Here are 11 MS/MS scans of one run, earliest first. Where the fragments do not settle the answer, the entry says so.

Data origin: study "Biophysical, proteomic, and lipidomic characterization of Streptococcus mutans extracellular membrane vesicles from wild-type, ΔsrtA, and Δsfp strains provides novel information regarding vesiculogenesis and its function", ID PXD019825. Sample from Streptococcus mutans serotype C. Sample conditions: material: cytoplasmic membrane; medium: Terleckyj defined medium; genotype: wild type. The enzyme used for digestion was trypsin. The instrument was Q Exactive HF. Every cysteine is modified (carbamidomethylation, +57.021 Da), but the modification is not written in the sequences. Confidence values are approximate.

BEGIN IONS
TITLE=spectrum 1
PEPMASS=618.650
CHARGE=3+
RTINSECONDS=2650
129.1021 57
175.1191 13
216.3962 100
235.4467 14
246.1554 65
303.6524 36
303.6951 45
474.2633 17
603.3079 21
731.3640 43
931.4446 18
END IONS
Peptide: KIEKYFNAEQELDAR
ID confidence: 0.90
Fragment ions: 246.1554 y2+, 731.3640 y6+, 603.3079 y5+, 931.4446 y8+, 474.2633 y4+, 175.1191 y1+

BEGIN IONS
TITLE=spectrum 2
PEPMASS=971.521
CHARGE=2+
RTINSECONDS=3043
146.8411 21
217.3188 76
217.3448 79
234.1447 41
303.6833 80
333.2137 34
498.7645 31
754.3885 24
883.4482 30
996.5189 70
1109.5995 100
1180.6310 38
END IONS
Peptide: RQQNNIELIASENVVSK
ID confidence: 0.90
Fragment ions: 1109.5995 b9+, 996.5189 b8+, 234.1447 y2+, 1180.6310 b10+, 333.2137 y3+, 498.7645 b8++, 883.4482 b7+, 754.3885 b6+

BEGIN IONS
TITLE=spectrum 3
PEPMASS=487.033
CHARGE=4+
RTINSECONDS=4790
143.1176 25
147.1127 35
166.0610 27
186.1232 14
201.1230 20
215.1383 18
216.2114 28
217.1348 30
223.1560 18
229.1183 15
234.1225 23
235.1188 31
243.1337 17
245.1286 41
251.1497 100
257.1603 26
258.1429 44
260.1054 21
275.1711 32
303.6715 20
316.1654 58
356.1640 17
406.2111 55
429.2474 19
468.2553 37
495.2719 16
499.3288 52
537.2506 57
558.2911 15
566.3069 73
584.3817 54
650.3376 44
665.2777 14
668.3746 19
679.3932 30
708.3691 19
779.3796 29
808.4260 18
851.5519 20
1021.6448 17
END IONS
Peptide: FSDSDLIGLPIRVTVGKK
ID confidence: 0.60
Fragment ions: 584.3817 y11++, 499.3288 y9++, 147.1127 y1+, 665.2777 b6+

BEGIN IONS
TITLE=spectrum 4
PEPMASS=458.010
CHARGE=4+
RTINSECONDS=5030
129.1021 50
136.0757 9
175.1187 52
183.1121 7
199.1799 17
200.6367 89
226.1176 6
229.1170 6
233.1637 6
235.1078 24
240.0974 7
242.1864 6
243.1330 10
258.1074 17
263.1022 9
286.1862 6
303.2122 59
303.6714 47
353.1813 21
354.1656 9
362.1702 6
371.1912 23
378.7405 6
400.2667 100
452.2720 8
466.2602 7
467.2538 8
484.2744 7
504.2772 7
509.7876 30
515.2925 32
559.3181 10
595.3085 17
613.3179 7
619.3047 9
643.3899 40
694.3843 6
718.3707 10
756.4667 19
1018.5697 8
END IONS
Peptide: QELIEVVDFLKDPKR
ID confidence: 0.99
Fragment ions: 400.2667 y3+, 200.6367 y3++, 303.2122 y2+, 175.1187 y1+, 643.3899 y5+, 515.2925 y4+, 509.7876 y8++, 235.1078 internal DF-CO, 371.1912 b3+, 353.1813 b3-H2O+, 756.4667 y6+, 258.1074 b2+, 595.3085 b5-H2O+, 243.1330 internal EL, 559.3181 y9++, 354.1656 b3-NH3+, 263.1022 internal DF, 1018.5697 y8+, 467.2538 b4-NH3+, 452.2720 y7++, 240.0974 b2-H2O+, 504.2772 internal DFLK, 466.2602 b4-H2O+, 613.3179 b5+, 484.2744 b4+, 378.7405 y6++, 286.1862 y2-NH3+, 362.1702 internal VDF, 694.3843 b6-H2O+, 242.1864 internal LK, 229.1170 internal EV

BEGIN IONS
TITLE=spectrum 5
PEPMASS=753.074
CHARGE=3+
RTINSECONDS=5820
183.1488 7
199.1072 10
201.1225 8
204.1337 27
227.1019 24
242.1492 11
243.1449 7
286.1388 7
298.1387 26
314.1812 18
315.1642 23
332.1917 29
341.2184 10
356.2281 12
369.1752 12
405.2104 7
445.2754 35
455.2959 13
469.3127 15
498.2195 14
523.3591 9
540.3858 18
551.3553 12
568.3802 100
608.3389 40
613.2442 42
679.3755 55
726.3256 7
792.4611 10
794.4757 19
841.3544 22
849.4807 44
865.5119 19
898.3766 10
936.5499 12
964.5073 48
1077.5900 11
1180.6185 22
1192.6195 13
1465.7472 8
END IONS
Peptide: KNILVPEAAEDLDGLAYLQGK
ID confidence: 0.99
Fragment ions: 568.3802 b5+, 679.3755 y6+, 964.5073 y9+, 849.4807 y8+, 613.2442 internal PEAAED, 608.3389 y5+, 445.2754 y4+, 332.1917 y3+, 204.1337 y2+, 298.1387 internal PEA, 227.1019 internal PE, 315.1642 y3-NH3+, 1180.6185 b11+, 794.4757 b7+, 865.5119 b8+, 540.3858 a5+, 314.1812 y3-H2O+, 469.3127 b4+, 498.2195 internal PEAAE, 1192.6195 y11+, 551.3553 b5-NH3+, 369.1752 internal PEAA, 936.5499 b9+, 356.2281 b3+, 1077.5900 y10+, 242.1492 internal LQ, 341.2184 internal NIL, 199.1072 internal PE-CO, 792.4611 y7+, 1465.7472 b14+, 286.1388 internal LDG, 405.2104 internal YLQ, 243.1449 b2+

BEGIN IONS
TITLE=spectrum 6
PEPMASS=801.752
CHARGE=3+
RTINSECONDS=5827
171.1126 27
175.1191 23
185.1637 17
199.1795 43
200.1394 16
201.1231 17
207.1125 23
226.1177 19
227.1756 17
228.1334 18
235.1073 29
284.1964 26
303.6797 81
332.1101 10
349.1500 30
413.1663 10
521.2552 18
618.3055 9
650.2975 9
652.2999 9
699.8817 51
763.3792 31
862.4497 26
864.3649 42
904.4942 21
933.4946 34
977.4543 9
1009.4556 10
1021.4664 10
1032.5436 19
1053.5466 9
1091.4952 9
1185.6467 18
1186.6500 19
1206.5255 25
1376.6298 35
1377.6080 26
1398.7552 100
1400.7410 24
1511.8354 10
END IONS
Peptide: AVLAAISNAKNDLLDEIAYENR
ID confidence: 0.90
Fragment ions: 171.1126 b2+, 284.1964 b3+, 175.1191 y1+, 1009.4556 y8+, 652.2999 y5+

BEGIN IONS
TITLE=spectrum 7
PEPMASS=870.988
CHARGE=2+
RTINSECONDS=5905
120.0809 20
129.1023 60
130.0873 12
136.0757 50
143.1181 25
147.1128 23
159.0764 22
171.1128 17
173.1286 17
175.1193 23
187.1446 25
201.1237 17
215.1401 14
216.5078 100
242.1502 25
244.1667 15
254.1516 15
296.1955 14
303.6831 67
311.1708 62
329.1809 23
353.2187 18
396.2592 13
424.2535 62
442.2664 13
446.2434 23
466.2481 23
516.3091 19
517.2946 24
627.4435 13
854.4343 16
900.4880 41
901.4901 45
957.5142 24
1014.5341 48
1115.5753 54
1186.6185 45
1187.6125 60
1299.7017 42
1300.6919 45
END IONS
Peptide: GIASILATGGPGMVNAALK
ID confidence: 0.99
Fragment ions: 424.2535 b5-H2O+, 311.1708 b4-H2O+, 129.1023 y1-H2O+, 1187.6125 y13+ iso1, 1115.5753 y12+, 1014.5341 y11+, 1186.6185 y13+, 901.4901 y9+ iso1, 1299.7017 y14+, 900.4880 y9+, 143.1181 a2+, 242.1502 b3+, 957.5142 y10+, 329.1809 b4+, 147.1128 y1+, 159.0764 internal AS, 516.3091 y5+, 173.1286 internal SI-CO, 171.1128 b2+, 201.1237 internal SI, 442.2664 b5+, 130.0873 y1-NH3+

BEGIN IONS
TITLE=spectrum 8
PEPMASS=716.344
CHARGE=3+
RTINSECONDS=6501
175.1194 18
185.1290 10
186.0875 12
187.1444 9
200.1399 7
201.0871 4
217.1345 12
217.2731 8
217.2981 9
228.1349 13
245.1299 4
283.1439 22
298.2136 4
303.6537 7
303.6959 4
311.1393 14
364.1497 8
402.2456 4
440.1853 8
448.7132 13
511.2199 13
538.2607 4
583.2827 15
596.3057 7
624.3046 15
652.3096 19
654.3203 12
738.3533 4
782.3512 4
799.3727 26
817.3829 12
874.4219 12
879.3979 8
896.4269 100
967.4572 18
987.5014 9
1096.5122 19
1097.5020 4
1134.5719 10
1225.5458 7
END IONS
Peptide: FYEALINAEEAPFNSFER
ID confidence: 0.99
Fragment ions: 896.4269 y7+, 799.3727 y6+, 283.1439 a2+, 652.3096 y5+, 1096.5122 y9+, 967.4572 y8+, 175.1194 y1+, 624.3046 b5+, 311.1393 b2+, 228.1349 internal IN, 448.7132 y7++, 511.2199 b4+, 217.1345 internal PF-CO, 186.0875 internal NA, 185.1290 internal AL, 440.1853 b3+, 364.1497 internal YEA, 879.3979 y7-NH3+, 596.3057 a5+, 1225.5458 y10+, 200.1399 internal IN-CO, 201.0871 internal EA, 538.2607 y4+, 245.1299 internal PF, 298.2136 internal ALI, 782.3512 y6-NH3+

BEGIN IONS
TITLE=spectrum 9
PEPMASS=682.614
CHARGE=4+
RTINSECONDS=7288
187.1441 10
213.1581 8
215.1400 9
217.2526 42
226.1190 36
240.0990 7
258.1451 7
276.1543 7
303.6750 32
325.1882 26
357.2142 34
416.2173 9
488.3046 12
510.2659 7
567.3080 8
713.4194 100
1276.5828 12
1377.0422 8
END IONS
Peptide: LVEQGVVFTDFHSALEEIPQVIEK
ID confidence: 0.60
Fragment ions: 713.4194 y6+, 226.1190 internal PQ, 357.2142 y6++, 325.1882 internal PQV, 488.3046 y4+, 213.1581 b2+, 567.3080 internal PQVIE, 510.2659 b5-NH3+, 276.1543 y2+, 258.1451 y2-H2O+

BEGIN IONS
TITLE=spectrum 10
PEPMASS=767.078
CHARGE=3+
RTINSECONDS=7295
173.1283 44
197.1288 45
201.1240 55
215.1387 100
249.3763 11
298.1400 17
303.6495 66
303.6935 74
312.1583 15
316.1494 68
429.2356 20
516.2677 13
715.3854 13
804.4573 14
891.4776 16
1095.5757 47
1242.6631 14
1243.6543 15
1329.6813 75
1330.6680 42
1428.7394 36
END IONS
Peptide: ELSLDSLIVSFGFSTSNKNLK
ID confidence: 0.90
Fragment ions: 215.1387 a2+, 1329.6813 y12+, 316.1494 internal SLD, 201.1240 internal LS, 1095.5757 y10+, 173.1283 internal LS-CO, 1428.7394 y13+, 429.2356 internal LSLD, 298.1400 internal SLD-H2O, 891.4776 y8+, 1243.6543 b12-H2O+, 312.1583 b3-H2O+, 804.4573 y7+, 1242.6631 y11+

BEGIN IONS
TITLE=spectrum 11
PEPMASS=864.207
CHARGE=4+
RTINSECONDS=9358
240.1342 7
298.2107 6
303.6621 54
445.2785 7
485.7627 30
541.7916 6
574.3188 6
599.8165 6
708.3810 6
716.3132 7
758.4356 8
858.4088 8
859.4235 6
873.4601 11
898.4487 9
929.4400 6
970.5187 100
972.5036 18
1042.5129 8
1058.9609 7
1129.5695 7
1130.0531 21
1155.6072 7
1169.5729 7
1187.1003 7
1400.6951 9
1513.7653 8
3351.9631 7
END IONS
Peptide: EKELMNLISSAIADSLREQELIPDALENLAK
ID confidence: 0.60
Fragment ions: 970.5187 y9+, 485.7627 y9++, 873.4601 y8+, 758.4356 y7+, 1129.5695 b20++, 445.2785 y4+, 240.1342 b2-H2O+, 574.3188 y5+